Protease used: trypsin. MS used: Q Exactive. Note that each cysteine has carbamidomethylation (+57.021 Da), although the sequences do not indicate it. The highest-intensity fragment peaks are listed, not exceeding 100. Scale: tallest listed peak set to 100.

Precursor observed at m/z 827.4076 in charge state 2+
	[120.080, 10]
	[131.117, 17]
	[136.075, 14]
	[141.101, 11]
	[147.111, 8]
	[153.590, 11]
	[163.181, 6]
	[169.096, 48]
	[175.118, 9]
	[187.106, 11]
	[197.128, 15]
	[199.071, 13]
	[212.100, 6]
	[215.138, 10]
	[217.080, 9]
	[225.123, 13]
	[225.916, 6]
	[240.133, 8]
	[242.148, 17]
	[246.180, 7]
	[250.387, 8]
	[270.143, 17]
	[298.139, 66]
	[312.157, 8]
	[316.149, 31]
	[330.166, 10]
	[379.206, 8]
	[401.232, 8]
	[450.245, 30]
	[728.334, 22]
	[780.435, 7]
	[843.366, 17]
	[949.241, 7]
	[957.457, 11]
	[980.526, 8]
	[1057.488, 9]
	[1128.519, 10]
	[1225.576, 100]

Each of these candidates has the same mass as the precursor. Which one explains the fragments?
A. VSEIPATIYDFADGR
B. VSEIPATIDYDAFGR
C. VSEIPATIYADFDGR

Option B. b and y ions that find a matching peak: 7 for A, 10 for B and 7 for C.

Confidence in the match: 99%
Fragment matches: y11 = 1225.576 | b3-H2O = 298.139 | b2-H2O = 169.096 | b3 = 316.149 | y4 = 450.245 | y6 = 728.334 | internal-PAT = 270.143 | y7 = 843.366 | internal-TI-H2O = 197.128 | Y immonium = 136.075 | internal-SE-H2O = 199.071 | b2 = 187.106 | y10 = 1128.519 | F immonium = 120.080 | internal-SEI = 330.166 | internal-TI = 215.138 | y1 = 175.118 | internal-SE = 217.080 | y9 = 1057.488 | y3 = 379.206